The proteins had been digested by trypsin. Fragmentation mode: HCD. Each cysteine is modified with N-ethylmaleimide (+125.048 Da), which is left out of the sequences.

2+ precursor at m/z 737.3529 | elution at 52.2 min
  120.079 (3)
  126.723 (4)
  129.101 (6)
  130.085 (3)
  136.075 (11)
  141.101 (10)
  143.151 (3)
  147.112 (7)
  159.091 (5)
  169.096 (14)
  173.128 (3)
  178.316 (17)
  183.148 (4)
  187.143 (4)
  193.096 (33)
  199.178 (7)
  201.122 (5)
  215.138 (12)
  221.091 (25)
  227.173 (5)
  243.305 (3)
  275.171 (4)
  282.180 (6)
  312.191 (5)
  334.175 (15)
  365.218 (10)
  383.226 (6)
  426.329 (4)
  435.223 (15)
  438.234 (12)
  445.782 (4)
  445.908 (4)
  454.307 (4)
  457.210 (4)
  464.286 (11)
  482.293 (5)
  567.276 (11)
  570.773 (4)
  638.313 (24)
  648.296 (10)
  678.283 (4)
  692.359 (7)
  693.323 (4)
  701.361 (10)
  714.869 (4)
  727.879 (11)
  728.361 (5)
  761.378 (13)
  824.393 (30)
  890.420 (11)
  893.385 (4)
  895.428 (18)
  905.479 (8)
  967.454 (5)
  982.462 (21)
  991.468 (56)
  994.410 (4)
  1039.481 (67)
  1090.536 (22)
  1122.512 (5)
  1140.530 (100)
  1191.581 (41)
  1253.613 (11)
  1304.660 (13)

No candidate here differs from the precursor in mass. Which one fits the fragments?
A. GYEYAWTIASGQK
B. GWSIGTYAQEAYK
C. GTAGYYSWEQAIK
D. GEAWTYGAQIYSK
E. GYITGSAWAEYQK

GYITGSAWAEYQK (E). Per candidate, the matched b and y ions number 4 for A, 2 for B, 1 for C, 1 for D and 15 for E.

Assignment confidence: 0.99
Fragment assignments: 129.101 y1-18; 130.085 y1-17; 136.075 immonium Y; 147.112 y1; 159.091 immonium W; 187.143 int. IT-28; 193.096 a2; 215.138 int. IT; 221.091 b2; 275.171 y2; 334.175 b3; 435.223 b4; 438.234 y3; 567.276 y4; 570.773 y10(2+); 638.313 y5; 824.393 y6; 895.428 y7; 982.462 y8; 1039.481 y9; 1122.512 y10-18; 1140.530 y10; 1253.613 y11
Another precursor seems to contribute: APITVTELEESQR (2+), giving 169.096 b2; 282.180 b3; 383.226 b4; 482.293 b5; 648.296 y5; 761.378 y6; 890.420 y7; 991.468 y8; 1090.536 y9; 1191.581 y10; 1304.660 y11